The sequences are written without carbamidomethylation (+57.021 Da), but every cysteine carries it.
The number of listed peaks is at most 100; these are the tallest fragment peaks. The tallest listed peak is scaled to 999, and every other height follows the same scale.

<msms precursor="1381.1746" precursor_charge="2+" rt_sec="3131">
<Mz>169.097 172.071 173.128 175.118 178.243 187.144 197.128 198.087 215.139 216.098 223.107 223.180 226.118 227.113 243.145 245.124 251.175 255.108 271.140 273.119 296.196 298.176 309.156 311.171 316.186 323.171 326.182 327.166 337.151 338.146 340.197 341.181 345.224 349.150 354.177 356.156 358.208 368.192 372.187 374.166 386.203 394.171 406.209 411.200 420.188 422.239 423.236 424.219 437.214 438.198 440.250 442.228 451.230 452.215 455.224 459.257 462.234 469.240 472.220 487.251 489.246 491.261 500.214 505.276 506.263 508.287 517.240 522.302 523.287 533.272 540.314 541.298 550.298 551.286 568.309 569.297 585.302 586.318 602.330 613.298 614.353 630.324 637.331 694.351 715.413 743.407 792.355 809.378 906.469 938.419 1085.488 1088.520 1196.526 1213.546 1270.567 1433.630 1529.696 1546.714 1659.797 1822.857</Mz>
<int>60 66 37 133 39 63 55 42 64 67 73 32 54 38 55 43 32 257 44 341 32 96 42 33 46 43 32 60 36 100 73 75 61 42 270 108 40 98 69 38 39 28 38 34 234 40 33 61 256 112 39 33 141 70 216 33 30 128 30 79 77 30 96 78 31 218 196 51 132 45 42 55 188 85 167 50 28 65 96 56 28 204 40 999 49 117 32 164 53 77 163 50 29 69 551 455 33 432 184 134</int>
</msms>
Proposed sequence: GNTITVPAGQYILYGQFEDGEYGIR [99%]
Molecular formula: C125H185N31O40
Monoisotopic mass: 2760.3395 Da
Precursor mass error: -1.8 ppm
Explained intensity: 66%
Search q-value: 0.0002
Precursor neutral mass: 2760.335 Da
Fragment assignments:
169.097  PA internal
172.071  b2+
175.118  y1+
187.144  TI-CO internal
197.128  VP internal
198.087  NT-H2O internal
215.139  TI internal
216.098  NT internal
226.118  PAG internal
245.124  a3+
255.108  b3-H2O+
273.119  b3+
298.176  TVP internal
316.186  TIT internal
345.224  y3+
349.150  GQY internal
354.177  PAGQ internal
358.208  a4+
368.192  b4-H2O+
386.203  b4+
420.188  AGQY internal
459.257  a5+
462.234  GQYI internal
469.240  b5-H2O+
487.251  b5+
491.261  y4-NH3+
508.287  y4+
517.240  PAGQY internal
568.309  b6-H2O+
569.297  b6-NH3+
586.318  b6+
630.324  PAGQYI internal
637.331  y5+
694.351  y6+
792.355  y7-NH3+
809.378  y7+
938.419  y8+
1085.488  y9+
1088.520  y19++
1196.526  y10-NH3+
1213.546  y10+
1270.567  y11+
1433.630  y12+
1529.696  y13-NH3+
1546.714  y13+
1659.797  y14+
1822.857  y15+

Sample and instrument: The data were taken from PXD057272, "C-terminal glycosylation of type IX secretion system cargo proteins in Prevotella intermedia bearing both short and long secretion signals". Origin (species): Prevotella intermedia ATCC 25611 = DSM 20706. Sample details: strain: ATCC 25611; medium: brain-heart infusion and tryptic soy broth with hemin, vitamin K and cysteine; time: 24 h growth. Enzymatic digestion was performed using trypsin. For these measurements the instrument was Orbitrap Fusion Lumos.